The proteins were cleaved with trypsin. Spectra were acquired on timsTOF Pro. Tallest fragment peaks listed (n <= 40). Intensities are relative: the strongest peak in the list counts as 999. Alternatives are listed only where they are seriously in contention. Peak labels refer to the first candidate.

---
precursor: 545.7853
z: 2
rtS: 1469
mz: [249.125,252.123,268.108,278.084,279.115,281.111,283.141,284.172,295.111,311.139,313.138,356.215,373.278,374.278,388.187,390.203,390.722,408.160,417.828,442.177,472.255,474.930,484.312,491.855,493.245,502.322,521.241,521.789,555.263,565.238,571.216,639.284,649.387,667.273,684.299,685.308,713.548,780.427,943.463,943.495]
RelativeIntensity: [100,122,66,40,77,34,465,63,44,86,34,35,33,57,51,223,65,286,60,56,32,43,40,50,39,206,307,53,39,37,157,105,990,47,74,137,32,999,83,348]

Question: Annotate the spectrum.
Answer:
| m/z | ion |
|---|---|
| 373.278 | y3 +LLK |
| 502.322 | y4 +E |
| 649.387 | y5 +F |
| 780.427 | y6 +M |
| 390.722 | y6^2 |
| 943.495 | y7 +Y |
| 472.255 | y7^2 |
| 311.139 | b2 +FY |
| 442.177 | b3 +M |
| 484.312 | y4-H2O |
| 283.141 | a2 |
| 279.115 | MF internal |
| 295.111 | YM internal |
| 356.215 | ELL internal |
| 390.203 | FEL internal |
| 408.160 | MFE internal |
| 521.241 | MFEL internal |
| 571.216 | YMFE internal |

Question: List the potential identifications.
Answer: FYMFELLK
Confidence: confident, 99%
Lower-ranked matches: none found